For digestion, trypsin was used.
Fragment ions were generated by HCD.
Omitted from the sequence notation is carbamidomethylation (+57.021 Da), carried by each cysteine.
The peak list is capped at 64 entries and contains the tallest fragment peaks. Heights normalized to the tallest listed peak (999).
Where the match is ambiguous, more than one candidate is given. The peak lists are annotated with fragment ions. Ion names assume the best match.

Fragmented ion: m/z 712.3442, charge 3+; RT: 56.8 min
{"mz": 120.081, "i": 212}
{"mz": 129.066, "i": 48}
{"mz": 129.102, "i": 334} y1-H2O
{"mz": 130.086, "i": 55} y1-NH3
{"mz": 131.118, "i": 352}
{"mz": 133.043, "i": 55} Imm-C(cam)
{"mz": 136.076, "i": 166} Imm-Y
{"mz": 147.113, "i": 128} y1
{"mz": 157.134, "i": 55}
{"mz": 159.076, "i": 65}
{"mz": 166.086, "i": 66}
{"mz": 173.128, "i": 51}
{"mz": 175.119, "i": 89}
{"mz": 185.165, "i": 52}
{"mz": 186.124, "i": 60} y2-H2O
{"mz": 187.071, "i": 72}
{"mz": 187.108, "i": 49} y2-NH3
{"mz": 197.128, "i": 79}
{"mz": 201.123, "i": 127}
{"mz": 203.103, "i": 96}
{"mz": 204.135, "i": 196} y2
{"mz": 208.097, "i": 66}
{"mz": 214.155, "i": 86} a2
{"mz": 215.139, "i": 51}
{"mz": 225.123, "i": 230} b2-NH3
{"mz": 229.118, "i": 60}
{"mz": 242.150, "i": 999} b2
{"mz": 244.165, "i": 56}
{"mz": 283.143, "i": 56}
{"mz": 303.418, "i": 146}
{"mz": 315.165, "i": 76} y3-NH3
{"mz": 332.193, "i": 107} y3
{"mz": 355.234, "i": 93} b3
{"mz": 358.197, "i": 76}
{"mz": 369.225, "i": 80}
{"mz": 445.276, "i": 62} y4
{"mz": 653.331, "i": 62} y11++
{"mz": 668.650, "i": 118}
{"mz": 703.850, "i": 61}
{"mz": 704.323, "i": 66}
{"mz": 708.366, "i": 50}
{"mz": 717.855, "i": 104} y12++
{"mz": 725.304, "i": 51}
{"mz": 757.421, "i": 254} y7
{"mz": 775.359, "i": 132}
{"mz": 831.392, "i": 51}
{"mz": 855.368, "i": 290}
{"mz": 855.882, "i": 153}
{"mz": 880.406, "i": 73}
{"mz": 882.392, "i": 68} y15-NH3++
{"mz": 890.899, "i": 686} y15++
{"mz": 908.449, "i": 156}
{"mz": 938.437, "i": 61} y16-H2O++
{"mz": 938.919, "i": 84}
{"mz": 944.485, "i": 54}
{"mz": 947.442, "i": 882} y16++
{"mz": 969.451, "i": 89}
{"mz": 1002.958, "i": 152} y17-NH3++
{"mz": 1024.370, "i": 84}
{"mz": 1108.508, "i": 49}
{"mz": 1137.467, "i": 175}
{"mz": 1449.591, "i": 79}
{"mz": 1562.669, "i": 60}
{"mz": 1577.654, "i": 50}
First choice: LQIACDENYRDPTNLQGK
Confidence: confident, 99%
Modified residues: only the fixed ones; Molecular formula: C89H143N27O32S; Monoisotopic mass: 2134.0113 Da; Precursor error: -0.3 ppm; Share of listed intensity explained: 56%; Bonds covered: 9 of 17; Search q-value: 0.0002; Order taken from the database: L1-Q2, A4-D6, N8-D11, P12-N14